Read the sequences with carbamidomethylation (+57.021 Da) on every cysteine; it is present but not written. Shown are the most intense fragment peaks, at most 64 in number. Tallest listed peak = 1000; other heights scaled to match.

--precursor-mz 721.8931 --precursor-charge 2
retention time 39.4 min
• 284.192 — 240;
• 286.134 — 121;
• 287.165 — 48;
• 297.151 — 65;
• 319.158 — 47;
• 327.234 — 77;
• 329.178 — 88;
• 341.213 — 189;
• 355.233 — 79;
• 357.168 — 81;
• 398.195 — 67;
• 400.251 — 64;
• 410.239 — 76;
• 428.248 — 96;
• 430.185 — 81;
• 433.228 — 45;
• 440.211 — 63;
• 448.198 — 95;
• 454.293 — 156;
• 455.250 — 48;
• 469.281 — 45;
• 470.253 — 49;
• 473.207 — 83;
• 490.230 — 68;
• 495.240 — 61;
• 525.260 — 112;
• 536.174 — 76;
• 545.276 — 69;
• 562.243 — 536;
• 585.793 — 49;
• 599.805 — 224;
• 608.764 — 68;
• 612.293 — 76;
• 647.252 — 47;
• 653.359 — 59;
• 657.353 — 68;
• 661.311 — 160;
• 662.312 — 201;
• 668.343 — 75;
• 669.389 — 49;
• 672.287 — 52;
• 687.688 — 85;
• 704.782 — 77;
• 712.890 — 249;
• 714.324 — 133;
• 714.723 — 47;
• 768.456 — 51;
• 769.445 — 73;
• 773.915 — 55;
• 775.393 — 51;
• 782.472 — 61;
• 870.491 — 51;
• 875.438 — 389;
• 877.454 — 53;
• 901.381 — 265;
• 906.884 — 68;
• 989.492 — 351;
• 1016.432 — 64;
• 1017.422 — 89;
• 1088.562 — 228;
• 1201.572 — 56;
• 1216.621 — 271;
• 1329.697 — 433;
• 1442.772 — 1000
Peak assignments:
| m/z | ion |
|---|---|
| 1442.772 | prec |
| 562.243 | y5 |
| 1329.697 | y13 |
| 875.438 | y8 |
| 989.492 | y9 |
| 1216.621 | y12 |
| 712.890 | prec-H2O 2+ |
| 284.192 | b3 |
| 1088.562 | y10 |
| 599.805 | y12-H2O 2+ |
| 661.311 | y6 |
| 454.293 | b5 |
| 428.248 | int(VNTI) |
| 448.198 | y4 |
| 329.178 | int(NTI) |
| 430.185 | y4-H2O |
| 355.233 | b4 |
| 327.234 | a4 |
| 495.240 | y9 2+ |
| 782.472 | b8 |
| 669.389 | b7 |
| 319.158 | y3 |
Proposed sequence: IIGAVNTIVNEDGK
Certainty: 99%
Modified residues: none
Precursor mass error: -4.2 ppm
Bond coverage: 11 of 13
Measured neutral mass: 1441.772 Da

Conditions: Protease used: trypsin.